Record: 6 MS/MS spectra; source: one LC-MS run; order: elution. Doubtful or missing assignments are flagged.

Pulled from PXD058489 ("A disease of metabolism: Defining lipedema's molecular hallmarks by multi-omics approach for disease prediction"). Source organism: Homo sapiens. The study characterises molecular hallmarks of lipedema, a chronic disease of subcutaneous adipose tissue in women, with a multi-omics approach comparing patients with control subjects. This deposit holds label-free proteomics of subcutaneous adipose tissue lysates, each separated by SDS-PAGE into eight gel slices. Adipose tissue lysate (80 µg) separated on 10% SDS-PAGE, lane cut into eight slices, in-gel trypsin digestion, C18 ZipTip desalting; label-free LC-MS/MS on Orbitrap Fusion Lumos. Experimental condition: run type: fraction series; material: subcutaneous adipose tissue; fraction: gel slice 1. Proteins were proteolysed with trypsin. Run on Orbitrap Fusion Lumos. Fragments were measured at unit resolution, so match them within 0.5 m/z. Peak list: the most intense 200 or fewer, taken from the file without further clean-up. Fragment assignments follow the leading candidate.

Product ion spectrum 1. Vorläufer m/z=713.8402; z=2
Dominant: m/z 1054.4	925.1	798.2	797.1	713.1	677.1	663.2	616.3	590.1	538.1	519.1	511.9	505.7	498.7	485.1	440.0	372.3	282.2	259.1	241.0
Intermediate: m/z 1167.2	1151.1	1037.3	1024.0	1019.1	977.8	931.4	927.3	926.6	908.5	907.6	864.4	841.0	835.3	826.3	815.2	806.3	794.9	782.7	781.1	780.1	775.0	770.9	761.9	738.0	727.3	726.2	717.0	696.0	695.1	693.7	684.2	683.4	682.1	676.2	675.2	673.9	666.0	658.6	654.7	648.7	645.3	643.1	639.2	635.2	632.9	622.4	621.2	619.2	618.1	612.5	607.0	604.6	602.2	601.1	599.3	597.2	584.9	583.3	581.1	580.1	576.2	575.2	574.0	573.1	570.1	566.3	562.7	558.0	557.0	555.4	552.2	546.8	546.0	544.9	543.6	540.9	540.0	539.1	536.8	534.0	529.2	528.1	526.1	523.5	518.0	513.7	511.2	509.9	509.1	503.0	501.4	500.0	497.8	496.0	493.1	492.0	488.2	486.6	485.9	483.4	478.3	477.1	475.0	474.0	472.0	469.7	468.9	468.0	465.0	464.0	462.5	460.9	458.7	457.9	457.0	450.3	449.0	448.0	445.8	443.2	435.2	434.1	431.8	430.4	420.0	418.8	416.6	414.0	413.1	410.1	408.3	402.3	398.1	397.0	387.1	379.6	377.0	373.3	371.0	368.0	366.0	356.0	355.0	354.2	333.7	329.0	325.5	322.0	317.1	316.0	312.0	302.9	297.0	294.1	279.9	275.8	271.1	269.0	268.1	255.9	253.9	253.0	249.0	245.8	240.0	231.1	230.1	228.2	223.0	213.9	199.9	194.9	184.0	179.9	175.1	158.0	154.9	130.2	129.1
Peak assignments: no assignments
Suggested sequence: none found

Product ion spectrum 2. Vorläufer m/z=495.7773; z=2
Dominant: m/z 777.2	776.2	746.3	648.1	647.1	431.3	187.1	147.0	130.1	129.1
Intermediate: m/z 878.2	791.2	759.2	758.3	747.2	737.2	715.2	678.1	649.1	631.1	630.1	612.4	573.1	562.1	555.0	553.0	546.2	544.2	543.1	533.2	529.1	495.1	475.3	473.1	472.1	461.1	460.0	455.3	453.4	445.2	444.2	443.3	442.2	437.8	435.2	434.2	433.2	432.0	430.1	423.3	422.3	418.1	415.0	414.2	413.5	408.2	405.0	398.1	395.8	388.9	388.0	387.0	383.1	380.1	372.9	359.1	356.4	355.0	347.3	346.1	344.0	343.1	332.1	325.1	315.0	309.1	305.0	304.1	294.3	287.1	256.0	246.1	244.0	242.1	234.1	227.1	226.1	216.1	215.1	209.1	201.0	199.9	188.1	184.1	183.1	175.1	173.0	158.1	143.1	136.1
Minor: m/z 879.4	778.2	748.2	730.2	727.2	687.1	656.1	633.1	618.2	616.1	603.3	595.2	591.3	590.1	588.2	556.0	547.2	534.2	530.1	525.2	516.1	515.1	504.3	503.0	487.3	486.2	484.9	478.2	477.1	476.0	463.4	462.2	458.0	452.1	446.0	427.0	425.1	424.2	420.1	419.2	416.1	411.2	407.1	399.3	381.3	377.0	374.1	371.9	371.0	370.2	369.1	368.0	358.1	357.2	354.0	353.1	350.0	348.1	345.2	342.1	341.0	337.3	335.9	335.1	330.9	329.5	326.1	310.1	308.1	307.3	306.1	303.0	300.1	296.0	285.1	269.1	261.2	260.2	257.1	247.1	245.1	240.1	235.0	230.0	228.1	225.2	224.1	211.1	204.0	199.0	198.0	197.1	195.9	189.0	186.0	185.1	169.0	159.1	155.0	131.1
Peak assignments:
147.0	y1 +K
234.1	y2 +S
305.0	y3 +A
418.1	y4 +L
648.1	y6 +DD
776.2	y7 +K
215.1	b2 +TL
343.1	b3 +K
573.1	b5 +DD
129.1	y1-H2O
325.1	b3-H2O
187.1	a2
649.1	y6 iso1
Suggested sequence: TLKDDLASK
How sure: 99%
PTMs: none
Error: +0.7 ppm
Matched intensity: 25%
Bond coverage: 6 of 8

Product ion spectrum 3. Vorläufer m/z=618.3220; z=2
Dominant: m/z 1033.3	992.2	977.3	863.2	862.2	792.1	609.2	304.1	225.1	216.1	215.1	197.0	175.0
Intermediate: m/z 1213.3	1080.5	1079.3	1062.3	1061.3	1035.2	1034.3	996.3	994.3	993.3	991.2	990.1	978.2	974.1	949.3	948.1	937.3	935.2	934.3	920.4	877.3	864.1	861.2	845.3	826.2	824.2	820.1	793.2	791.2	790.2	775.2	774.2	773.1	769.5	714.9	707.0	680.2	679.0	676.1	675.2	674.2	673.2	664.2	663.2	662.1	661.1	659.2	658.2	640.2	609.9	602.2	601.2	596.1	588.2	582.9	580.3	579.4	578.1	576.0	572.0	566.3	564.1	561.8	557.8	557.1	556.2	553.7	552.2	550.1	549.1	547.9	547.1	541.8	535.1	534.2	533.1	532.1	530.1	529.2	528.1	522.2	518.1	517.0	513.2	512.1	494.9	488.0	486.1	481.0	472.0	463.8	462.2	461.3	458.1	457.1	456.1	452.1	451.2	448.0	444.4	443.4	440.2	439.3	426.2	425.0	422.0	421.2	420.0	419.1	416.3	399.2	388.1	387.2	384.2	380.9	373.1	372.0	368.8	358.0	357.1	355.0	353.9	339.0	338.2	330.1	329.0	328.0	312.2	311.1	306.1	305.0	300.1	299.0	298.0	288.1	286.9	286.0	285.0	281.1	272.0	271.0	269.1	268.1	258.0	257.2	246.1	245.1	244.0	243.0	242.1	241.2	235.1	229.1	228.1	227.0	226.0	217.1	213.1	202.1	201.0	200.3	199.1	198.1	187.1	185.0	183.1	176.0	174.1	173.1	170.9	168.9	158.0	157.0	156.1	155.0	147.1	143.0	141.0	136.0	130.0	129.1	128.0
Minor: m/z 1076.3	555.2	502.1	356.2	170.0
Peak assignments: no assignments
Suggested sequence: unknown

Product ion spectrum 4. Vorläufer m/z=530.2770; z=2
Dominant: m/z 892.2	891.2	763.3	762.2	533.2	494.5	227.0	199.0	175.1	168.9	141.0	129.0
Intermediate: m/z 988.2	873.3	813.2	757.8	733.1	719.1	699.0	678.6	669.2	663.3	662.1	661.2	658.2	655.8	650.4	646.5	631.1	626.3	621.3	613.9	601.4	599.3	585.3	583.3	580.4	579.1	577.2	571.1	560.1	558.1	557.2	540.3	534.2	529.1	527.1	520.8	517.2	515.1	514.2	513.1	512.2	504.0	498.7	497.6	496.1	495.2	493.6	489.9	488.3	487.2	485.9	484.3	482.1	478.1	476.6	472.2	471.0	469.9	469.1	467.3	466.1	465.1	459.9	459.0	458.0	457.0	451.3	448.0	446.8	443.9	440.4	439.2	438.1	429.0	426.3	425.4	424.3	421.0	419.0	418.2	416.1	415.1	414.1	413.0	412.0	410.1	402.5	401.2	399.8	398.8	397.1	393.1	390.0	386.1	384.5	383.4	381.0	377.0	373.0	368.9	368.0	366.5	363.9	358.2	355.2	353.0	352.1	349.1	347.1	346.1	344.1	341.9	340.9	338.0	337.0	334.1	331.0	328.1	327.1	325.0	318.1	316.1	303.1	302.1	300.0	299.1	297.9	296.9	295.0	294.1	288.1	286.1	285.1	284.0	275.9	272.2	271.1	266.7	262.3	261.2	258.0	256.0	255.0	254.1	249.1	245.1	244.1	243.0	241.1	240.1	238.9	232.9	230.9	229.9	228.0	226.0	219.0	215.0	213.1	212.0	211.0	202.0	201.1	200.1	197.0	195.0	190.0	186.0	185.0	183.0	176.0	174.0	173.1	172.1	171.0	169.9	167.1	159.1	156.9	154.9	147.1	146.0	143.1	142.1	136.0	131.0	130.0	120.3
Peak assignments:
175.1	y1 +R
288.1	y2 +L
661.2	y5 +EPF
762.2	y6 +T
891.2	y7 +E
494.5	y8^2 +P
168.9	b2 +AP
297.9	b3 +E
381.0	b4-H2O
141.0	a2
763.3	y6 iso1
892.2	y7 iso1
Suggested sequence: APETEPFLR
How sure: 95%
PTMs: none
Error: -0.2 ppm
Matched intensity: 20%
Bond coverage: 6 of 8

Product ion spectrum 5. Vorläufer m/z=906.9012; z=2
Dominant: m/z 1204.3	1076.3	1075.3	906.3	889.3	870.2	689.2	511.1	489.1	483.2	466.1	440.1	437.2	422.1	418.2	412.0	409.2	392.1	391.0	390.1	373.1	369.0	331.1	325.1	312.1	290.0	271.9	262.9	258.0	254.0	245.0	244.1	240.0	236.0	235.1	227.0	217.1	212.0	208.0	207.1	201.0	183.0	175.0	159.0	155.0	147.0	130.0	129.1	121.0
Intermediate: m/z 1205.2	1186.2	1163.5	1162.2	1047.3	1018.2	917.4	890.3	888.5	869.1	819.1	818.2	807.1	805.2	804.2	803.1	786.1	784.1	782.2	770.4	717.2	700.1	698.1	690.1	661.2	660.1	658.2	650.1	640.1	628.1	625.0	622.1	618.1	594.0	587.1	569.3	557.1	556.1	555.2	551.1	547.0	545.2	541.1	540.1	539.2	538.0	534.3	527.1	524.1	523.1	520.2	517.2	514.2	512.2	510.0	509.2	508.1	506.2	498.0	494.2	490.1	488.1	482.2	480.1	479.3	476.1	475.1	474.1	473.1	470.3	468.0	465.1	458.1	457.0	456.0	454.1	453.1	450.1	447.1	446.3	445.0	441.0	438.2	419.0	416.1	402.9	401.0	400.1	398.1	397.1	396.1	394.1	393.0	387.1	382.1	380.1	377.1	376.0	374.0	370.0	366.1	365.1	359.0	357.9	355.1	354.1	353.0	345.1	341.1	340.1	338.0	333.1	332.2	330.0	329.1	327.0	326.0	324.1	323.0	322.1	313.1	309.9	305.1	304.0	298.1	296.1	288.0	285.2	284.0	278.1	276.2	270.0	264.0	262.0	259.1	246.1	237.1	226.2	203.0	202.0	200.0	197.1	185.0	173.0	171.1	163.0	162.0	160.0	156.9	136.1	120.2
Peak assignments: no assignments
Suggested sequence: not identified

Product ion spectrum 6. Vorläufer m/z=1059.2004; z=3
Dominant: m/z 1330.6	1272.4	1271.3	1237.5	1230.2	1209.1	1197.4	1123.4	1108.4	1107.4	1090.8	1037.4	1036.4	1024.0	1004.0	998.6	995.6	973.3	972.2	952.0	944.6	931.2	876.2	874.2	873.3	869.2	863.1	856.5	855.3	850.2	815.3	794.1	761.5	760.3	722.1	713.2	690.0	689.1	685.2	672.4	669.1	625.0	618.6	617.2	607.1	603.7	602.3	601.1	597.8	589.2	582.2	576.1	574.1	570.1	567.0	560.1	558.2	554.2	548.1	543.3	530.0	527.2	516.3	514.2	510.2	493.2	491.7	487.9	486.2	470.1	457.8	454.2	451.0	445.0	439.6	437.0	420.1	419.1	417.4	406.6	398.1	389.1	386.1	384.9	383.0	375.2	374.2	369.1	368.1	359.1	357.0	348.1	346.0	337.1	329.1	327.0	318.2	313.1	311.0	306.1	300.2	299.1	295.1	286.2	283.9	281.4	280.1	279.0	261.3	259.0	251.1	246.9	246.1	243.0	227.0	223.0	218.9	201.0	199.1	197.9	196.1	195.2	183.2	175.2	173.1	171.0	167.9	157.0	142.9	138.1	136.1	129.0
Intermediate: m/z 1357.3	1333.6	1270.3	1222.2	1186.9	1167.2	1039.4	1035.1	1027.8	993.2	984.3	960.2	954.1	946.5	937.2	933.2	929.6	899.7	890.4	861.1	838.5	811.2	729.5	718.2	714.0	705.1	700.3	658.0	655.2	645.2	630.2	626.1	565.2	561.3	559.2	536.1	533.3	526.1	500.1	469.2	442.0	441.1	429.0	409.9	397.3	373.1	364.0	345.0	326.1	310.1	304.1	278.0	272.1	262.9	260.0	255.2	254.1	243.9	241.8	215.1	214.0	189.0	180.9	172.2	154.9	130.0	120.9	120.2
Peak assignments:
175.2	y1 +R
246.1	y2 +A
375.2	y3 +E
576.1	y5 +NS
689.1	y6 +L
760.3	y7 +A
873.3	y8 +L
1036.4	y9 +Y
1107.4	y10 +A
1270.3	y11 +Y
171.0	b2 +LG
318.2	b3 +F
1035.1	b20^2
486.2	b5-H2O
142.9	a2
136.1	imm(Y)
874.2	y8 iso1
Suggested sequence: LGFVSAFLHPSDPPPGAQSYAYLALNSEAR
How sure: 90%
PTMs: none
Error: +0.6 ppm
Matched intensity: 15%
Bond coverage: 12 of 29